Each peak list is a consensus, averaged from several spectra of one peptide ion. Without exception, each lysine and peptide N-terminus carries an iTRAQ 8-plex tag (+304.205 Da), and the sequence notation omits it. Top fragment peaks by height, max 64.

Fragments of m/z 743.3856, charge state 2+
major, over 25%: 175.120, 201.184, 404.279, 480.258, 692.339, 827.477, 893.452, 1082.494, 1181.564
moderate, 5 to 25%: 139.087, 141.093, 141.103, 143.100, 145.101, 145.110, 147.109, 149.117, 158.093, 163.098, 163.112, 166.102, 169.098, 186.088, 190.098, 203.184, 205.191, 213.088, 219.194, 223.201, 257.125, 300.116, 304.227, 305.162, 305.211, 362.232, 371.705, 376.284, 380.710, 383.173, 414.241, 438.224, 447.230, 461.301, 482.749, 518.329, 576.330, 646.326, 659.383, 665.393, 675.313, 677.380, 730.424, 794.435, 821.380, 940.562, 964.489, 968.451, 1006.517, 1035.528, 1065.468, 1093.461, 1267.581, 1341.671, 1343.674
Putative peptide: VNFEPDSAFR
Probability correct: 99%
Calculated monoisotopic mass: 1484.7566 Da; Intensity explained: 38%; Protein match: Ribonuclease R (rnr, P21499); Species: Escherichia coli; Order taken from the database: P5-D6, S7-F9
Peak identities: {"158.093": "y1-NH3", "175.120": "y1", "300.116": "internal PDS", "305.162": "y2-NH3", "305.211": "intact tag", "376.284": "a1", "404.279": "b1", "480.258": "y4", "518.329": "b2", "665.393": "b3", "675.313": "y6-NH3", "692.339": "y6", "794.435": "b4", "821.380": "y7", "968.451": "y8", "1006.517": "b6", "1065.468": "y9-NH3", "1082.494": "y9"}

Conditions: Species: Escherichia coli. Precursor fragmentation: HCD.